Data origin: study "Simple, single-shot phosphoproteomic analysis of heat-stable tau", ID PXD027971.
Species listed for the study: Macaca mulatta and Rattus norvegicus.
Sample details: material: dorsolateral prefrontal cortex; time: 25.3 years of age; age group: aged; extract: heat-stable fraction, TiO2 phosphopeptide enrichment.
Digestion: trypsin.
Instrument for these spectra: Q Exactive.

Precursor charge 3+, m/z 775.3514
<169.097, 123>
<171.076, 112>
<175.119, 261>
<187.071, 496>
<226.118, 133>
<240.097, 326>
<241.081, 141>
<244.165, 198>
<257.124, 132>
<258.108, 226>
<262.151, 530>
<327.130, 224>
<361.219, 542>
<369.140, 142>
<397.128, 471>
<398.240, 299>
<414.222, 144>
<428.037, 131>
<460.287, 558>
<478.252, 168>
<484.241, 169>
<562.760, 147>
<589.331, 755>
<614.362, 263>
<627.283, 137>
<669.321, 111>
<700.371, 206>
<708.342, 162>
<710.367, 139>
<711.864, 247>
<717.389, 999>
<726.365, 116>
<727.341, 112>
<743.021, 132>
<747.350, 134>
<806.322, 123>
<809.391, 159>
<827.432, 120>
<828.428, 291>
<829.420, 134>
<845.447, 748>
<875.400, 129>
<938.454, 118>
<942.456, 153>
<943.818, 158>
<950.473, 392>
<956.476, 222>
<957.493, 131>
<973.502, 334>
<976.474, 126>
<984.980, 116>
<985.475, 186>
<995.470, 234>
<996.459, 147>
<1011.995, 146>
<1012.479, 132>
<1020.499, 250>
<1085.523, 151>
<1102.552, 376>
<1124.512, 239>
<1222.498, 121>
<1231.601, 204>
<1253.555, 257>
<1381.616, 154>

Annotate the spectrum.
- y1, 175.119
- y2, 262.151
- y3, 361.219
- y4, 460.287
- y5, 589.331
- y6, 717.389
- y7, 845.447
- y8, 973.502
- y9, 1102.552
- y10, 1231.601
- y15^2, 950.473
- b2, 187.071
- b3, 258.108
- b7, 806.322
- b10, 1222.498
- y7-18, 827.432
- y7-17, 828.428
- y7-18^2, 414.222
- y8-17, 956.476
- y8-18^2, 478.252
- y9-17, 1085.523
- y16-98^2, 984.980
- y17-98^2, 1020.499
- b3-18, 240.097
- b4-98, 327.130
- b7-98, 708.342
- b8-98, 809.391
- b9-98, 995.470
- b10-98, 1124.512
- b10-98^2, 562.760
- b11-98, 1253.555
- b11-98^2, 627.283
- b12-98, 1381.616
- int(PQ), 226.118
- int(QQ), 257.124
- y16-98^2 isotope, 985.475

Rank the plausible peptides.
GEAS[Phospho]PQRTWEEQQQEVVSR, almost certain, 99%

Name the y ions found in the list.
y1, y2, y3, y4, y5, y6, y7, y8, y9, y10 and y15.

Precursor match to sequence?
A theoretical m/z of 775.3483 puts the error at +4.0 ppm.

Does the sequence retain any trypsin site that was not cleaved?
1 altogether: after R7.

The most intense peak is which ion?
m/z 717.389 is labelled y6, which refers to the last 6 residues (QEVVSR), charge 1+.